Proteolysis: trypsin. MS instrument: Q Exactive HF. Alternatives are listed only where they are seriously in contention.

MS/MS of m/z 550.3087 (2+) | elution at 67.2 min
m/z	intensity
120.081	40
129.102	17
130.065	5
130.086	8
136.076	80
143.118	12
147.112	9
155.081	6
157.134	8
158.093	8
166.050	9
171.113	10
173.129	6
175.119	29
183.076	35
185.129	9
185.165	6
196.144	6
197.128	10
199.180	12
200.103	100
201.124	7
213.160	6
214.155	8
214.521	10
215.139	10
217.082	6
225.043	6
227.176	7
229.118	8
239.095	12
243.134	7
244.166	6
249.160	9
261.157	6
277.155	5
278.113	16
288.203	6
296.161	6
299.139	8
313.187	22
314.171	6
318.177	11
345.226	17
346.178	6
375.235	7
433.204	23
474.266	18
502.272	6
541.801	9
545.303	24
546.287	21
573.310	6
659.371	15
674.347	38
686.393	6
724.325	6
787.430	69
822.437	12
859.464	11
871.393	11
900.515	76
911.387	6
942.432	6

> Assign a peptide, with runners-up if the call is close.
1) AQILEAEGLR: 0.99

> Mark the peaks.
b2 (200.103); y8 (900.515); y7 (787.430); y6 (674.347); b2-NH3 (183.076); y1 (175.119); y5 (545.303); b3 (313.187); y4 (474.266); y3 (345.226); IL-CO internal (199.180); GL-CO internal (143.118); GL internal (171.113); LE-CO internal (215.139); y1-NH3 (158.093); LE internal (243.134); IL internal (227.176); LEA internal (314.171); y2 (288.203); b3-NH3 (296.161)

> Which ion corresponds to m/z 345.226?
The ion y3 accounts for m/z 345.226: the last 3 residues (GLR), charge 1+.

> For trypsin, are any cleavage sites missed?
The peptide contains none.

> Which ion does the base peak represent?
The annotation at m/z 200.103 is b2, which stands for the first 2 residues (AQ), charge 1+.

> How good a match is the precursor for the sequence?
Error -0.4 ppm vs. calculated m/z 550.3089.